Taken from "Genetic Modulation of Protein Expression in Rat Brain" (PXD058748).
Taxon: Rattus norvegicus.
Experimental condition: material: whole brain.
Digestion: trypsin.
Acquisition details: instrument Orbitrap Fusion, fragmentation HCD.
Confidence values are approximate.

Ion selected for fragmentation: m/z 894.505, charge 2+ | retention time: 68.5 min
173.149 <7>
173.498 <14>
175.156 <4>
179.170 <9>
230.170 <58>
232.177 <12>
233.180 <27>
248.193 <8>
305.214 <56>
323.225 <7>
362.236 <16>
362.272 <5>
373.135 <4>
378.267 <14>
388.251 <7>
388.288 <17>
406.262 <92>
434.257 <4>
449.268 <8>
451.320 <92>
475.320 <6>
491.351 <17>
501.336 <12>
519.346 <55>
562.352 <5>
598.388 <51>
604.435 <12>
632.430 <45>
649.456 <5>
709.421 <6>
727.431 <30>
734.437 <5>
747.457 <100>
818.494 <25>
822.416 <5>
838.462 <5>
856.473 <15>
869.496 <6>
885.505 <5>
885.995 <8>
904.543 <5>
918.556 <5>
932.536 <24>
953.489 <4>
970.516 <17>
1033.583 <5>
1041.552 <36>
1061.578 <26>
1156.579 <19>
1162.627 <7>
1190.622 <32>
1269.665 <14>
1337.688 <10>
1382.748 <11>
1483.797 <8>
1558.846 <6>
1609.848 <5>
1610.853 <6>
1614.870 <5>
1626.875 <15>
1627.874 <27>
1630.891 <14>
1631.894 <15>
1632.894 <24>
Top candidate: [+304.2071]-TLLDANEEFK[+304.2071] [99%]
Formula: C68[13C]14H132N14[15N]4O25
Calculated monoisotopic mass: 1786.9962 Da
Bond coverage: 9 of 9
Peak assignments: intact tag (305.214), internal-NEE (373.135), a1 (378.267), b1 (406.262), y1 (451.320), a2 (491.351), b2-18 (501.336), b2 (519.346), y2 (598.388), a3 (604.435), b3 (632.430), y3-18 (709.421), y3 (727.431), b4 (747.457), b5 (818.494), y4-18 (838.462), y4 (856.473), p-18^2 (885.505), p-17^2 (885.995), a6 (904.543), b6 (932.536), y5-17 (953.489), y5 (970.516), a7 (1033.583), y6 (1041.552), b7 (1061.578), y7 (1156.579), a8 (1162.627), b8 (1190.622), y8 (1269.665), b9 (1337.688), y9 (1382.748)